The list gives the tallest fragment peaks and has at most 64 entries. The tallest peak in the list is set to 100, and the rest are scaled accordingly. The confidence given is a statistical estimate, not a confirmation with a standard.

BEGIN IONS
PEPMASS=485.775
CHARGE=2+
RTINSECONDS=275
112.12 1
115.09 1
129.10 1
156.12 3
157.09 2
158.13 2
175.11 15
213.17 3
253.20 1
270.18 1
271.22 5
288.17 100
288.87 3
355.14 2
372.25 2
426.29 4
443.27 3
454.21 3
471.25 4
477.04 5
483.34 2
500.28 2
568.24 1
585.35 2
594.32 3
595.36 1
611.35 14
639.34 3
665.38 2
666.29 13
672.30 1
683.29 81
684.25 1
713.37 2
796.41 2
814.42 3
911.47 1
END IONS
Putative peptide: RTNVPDIR, almost certain
PTMs: none; Molecular formula: C40H71N15O13; Cleavages seen: 5 of 7; Observed mass: 969.535 Da
Peak assignments: {"175.11": "y1", "288.17": "y2", "500.28": "y4", "713.37": "y6", "814.42": "y7", "471.25": "b4", "683.29": "b6", "270.18": "y2-H2O", "271.22": "y2-NH3", "355.14": "b3-NH3", "454.21": "b4-NH3", "665.38": "b6-H2O", "666.29": "b6-NH3", "129.10": "a1", "443.27": "a4", "684.25": "b6 isotope"}

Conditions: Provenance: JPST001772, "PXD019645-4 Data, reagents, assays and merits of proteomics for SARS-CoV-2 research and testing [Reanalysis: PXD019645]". The digesting enzyme was trypsin. For these measurements the instrument was Orbitrap Fusion Lumos. Fragment tolerance: 0.5 m/z.